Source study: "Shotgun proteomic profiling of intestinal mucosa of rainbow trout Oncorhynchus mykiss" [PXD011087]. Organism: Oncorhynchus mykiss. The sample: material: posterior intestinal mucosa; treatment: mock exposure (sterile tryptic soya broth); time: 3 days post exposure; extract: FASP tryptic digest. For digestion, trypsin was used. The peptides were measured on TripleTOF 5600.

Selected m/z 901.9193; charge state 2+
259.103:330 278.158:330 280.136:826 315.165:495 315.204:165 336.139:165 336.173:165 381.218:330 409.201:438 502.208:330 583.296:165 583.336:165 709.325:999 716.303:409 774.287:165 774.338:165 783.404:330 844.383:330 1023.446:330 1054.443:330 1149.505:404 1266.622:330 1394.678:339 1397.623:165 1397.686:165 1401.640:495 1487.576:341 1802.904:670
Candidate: AAHTQEALEESVQMMK, 0.90
Mass error: -5.4 ppm
Share of listed intensity explained: 26%
Backbone bonds with an ion: 5 of 15
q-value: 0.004
Observed mass: 1801.824 Da
Order not fixed by the main ion series: A1-E6, L8-V12, M15-K16
Marked peaks: 278.16 y_2; 409.20 y_3; 583.30 y_10(2+); 709.33 b_7; 1266.62 b_12; 1394.68 b_13